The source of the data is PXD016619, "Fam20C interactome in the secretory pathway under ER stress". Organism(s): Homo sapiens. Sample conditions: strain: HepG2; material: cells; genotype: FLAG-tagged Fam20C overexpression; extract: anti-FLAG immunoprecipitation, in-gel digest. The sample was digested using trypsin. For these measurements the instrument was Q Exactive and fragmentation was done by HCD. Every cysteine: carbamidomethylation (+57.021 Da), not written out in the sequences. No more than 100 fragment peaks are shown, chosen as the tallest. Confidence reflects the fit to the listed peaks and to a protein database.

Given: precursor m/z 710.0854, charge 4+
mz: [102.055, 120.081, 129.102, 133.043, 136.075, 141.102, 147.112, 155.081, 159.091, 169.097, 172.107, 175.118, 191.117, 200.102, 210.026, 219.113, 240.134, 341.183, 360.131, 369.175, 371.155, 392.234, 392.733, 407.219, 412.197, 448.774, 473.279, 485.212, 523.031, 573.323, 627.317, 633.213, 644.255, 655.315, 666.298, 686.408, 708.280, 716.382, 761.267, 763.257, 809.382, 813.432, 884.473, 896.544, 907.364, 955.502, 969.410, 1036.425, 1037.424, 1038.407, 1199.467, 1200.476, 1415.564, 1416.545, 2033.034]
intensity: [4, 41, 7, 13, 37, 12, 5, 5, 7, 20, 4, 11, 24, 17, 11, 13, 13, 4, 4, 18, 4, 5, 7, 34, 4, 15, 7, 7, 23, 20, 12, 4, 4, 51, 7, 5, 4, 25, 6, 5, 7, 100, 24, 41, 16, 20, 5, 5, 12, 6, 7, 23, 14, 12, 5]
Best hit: GARPSGEPGCSCAQPAAEVAAPGWAQVR (90%)
Chemical formula: C118H185N39O39S2; Monoisotopic mass: 2836.3133 Da; Precursor mass error: -0.3 ppm; Intensity explained: 56%; Backbone bonds with an ion: 11 of 27; Species: Homo sapiens; Order taken from the database: G1-E7, P8-G9, S11-A13, P15-V19, G23-W24, A25-V27
Peak labels: 175.118 [y1 +R], 473.279 [y4 +AQV], 716.382 [y6 +GW], 813.432 [y7 +P], 407.219 [y7 2+], 884.473 [y8 +A], 955.502 [y9 +A], 655.315 [b7], 809.382 [b9 +PG], 969.410 [b10 +C], 485.212 [b10 2+], 644.255 [b13 2+ +SCA], 1415.564 [b14 +Q], 708.280 [b14 2+], 1199.467 [b12-NH3], 627.317 [a7], 141.102 [internal-PA-CO], 155.081 [internal-PG], 169.097 [internal-PA], 172.107 [internal-AQ-CO], 200.102 [internal-AQ], 240.134 [internal-PAA], 360.131 [internal-CAQ], 369.175 [internal-PAAE], 371.155 [internal-PSGE], 412.197 [internal-APGW], 102.055 [immonium E], 133.043 [immonium C(cam)], 159.091 [immonium W]